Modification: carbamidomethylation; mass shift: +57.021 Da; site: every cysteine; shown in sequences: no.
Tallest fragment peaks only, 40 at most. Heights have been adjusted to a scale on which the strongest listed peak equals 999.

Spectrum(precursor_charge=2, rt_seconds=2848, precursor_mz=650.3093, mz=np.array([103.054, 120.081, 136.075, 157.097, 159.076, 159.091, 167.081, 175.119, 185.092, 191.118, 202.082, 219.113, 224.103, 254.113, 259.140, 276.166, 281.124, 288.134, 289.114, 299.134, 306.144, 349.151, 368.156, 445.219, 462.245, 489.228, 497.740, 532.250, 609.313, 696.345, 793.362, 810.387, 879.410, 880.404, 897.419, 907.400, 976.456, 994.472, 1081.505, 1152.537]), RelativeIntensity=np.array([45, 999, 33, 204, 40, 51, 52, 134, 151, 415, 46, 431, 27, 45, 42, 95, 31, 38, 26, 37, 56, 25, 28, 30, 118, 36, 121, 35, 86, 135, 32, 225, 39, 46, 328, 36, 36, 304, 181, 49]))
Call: FASPSNSFWTR
Conf.: 99%
Also possible: nothing close
Chemical formula: C60H82N16O17
Monoisotopic mass: 1298.6044 Da
Precursor error: -0.3 ppm
Backbone bonds with an ion: 10 of 10
Protein's organism: Mus musculus
Specificity: one end was not made by the enzyme
Order not fixed by the main ion series: none
Peak labels: 175.119: y1 | 276.166: y2 | 462.245: y3 | 609.313: y4 | 696.345: y5 | 810.387: y6 | 897.419: y7 | 994.472: y8 | 497.740: y8++ | 1081.505: y9 | 1152.537: y10 | 219.113: b2 | 306.144: b3 | 259.140: y2-NH3 | 445.219: y3-NH3 | 793.362: y6-NH3 | 879.410: y7-H2O | 976.456: y8-H2O | 489.228: y8-NH3++ | 532.250: y9-H2O++ | 288.134: b3-H2O | 191.118: a2 | 157.097: int(SP-CO) | 159.076: int(AS) | 167.081: int(SP-H2O) | 185.092: int(SP) | 202.082: int(SN) | 281.124: int(PSN-H2O) | 289.114: int(SNS) | 299.134: int(PSN) | 349.151: int(NSF) | 120.081: imm. F | 159.091: imm. W

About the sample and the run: The sample derives from Mus musculus. The study used heparin affinity proteomics to identify heparin-binding proteins in pancreas and plasma of normal mice and mice with caerulein-induced acute pancreatitis. This dataset covers the heparin-bound fraction of plasma from normal mice and mice with acute pancreatitis. Conditions of this sample: strain: CD1; material: plasma; extract: heparin-bound fraction; health: normal pancreas. Protease: trypsin. Mass spectrometer: Q Exactive.